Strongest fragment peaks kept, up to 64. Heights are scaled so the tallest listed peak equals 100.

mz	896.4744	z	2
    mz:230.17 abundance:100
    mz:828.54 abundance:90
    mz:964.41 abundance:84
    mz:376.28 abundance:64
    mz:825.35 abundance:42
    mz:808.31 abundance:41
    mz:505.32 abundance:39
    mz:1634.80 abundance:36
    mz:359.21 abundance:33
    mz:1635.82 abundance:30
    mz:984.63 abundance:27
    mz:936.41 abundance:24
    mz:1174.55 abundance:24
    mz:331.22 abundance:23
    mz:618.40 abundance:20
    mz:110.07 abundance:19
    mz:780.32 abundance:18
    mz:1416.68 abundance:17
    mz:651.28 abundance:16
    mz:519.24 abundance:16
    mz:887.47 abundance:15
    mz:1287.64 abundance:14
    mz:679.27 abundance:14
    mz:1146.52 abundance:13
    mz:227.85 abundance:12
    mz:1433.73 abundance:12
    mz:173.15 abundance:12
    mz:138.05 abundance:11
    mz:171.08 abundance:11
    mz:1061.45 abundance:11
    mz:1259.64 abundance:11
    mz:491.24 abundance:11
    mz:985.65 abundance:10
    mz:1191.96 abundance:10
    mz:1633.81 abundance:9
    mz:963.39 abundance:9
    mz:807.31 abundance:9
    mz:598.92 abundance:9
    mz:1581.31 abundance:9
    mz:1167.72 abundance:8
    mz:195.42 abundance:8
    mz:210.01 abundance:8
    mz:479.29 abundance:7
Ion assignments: 376.28 y1 +K[+229.1629], 505.32 y2 +E, 618.40 y3 +L, 828.54 y5 +PL, 1433.73 y9, 359.21 b1 +[+229.1629]-E, 519.24 b2 +C[+57.0215], 679.27 b3 +C[+57.0215], 964.41 b5 +DK[+42.0106], 1061.45 b6 +P, 1174.55 b7 +L, 1287.64 b8 +L, 1416.68 b9 +E, 331.22 a1, 491.24 a2, 651.28 a3, 936.41 a5, 1259.64 a8, 887.47 precursor-H2O 2+, 230.17 intact tag
Proposed peptides: {"[+229.1629]-EC[+57.0215]C[+57.0215]DK[+42.0106]PLLEK[+229.1629]": "90%"}
Molecular formula: C71[13C]8H132N16[15N]2O24S2
Theoretical neutral mass: 1790.9312 Da
Share of listed intensity explained: 63%
Bonds covered: 8 of 9
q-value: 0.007
From protein: Albumin (ALB, P02769)
Position in protein: 300-309
Species: Bos taurus
Stretches of unproven order: D4-K5

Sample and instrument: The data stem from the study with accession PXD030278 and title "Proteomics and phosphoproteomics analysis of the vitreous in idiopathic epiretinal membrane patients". Sample: Homo sapiens. Proteins were subjected to digestion with trypsin. Precursors were fragmented using HCD; instrument: Orbitrap Exploris 480.